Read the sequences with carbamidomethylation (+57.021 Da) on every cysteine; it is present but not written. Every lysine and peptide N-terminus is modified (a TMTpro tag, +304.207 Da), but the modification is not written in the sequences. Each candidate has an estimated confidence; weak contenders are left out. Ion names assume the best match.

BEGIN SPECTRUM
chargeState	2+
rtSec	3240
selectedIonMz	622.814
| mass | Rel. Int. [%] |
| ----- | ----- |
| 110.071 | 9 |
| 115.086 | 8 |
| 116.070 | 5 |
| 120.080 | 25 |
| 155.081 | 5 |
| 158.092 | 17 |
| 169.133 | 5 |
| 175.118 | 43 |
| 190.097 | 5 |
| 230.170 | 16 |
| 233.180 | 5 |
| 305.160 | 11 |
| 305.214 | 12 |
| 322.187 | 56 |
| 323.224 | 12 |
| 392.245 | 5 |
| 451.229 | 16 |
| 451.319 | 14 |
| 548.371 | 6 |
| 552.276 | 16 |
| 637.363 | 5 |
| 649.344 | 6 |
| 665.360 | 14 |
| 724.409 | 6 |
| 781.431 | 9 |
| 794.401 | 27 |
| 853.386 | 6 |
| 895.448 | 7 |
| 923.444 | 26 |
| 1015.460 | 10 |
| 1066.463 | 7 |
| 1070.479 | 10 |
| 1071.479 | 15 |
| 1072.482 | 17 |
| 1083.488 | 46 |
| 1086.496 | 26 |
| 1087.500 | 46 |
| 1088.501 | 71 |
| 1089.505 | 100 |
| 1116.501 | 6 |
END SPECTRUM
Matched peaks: 120.08 is imm F; 158.09 is y1-17; 175.12 is y1; 305.16 is y2-17; 305.21 is cleaved tag; 322.19 is y2; 392.25 is b1; 451.23 is y3; 552.28 is b2; 637.36 is a3; 665.36 is b3; 794.40 is b4; 853.39 is y6; 895.45 is a5; 923.44 is b5
Candidate sequences: {"SCLEEFR": "secure"}
Elemental formula: C47[13C]7H86N12[15N]2O17S
Bond coverage: 6 of 6
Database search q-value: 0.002
Observed mass: 1243.613 Da
Specificity: one end was not made by the enzyme

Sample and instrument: Material from Homo sapiens was analysed. Peptides were generated by digestion with trypsin. Mass spectrometer: Orbitrap Exploris 480. Fragmentation method: HCD.